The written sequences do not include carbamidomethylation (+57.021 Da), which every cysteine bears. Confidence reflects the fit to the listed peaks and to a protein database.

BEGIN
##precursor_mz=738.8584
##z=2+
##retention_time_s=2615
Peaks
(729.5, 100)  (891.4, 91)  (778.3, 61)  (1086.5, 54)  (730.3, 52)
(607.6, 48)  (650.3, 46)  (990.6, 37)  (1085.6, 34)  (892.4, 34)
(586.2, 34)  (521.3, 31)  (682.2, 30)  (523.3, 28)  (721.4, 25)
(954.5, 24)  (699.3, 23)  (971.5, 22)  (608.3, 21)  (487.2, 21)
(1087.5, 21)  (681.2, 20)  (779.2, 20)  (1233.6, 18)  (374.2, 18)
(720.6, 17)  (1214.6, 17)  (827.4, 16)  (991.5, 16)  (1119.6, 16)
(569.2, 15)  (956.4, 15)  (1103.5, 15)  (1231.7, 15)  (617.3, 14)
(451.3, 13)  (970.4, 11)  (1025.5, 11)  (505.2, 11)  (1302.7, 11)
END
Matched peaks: {"374.2": "y3 +QAR", "521.3": "y4 +F", "650.3": "y5 +E", "778.3": "y6 +Q", "891.4": "y7 +L", "990.6": "y8 +V", "1119.6": "y9 +E", "1233.6": "y10 +N", "617.3": "y10++", "487.2": "b4", "586.2": "b5 +V", "699.3": "b6 +L", "827.4": "b7 +Q", "956.4": "b8 +E", "1103.5": "b9 +F", "1302.7": "b11 +QA", "569.2": "b5-NH3", "1214.6": "b10-NH3", "682.2": "y11++ or b6-NH3", "729.5": "parent-H2O++", "779.2": "y6 iso1", "892.4": "y7 iso1", "991.5": "y8 iso1"}
Assignment: NENEVLQEFQAR
Assignment confidence: secure, 99%
Formula: C62H97N19O23; Monoisotopic mass: 1475.7005 Da; Precursor error: +1.2 ppm; Intensity explained: 62%; Taxon: Chlamydomonas reinhardtii; Precursor neutral mass: 1475.702 Da

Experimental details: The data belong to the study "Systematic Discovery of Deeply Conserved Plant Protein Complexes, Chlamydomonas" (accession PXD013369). The sample originates from Chlamydomonas reinhardtii. Experimental condition: run type: fraction series; material: whole cells; fraction: 50. Proteins were proteolysed with trypsin. Fragmentation method: CID. MS2 resolution: low (0.5 m/z tolerance).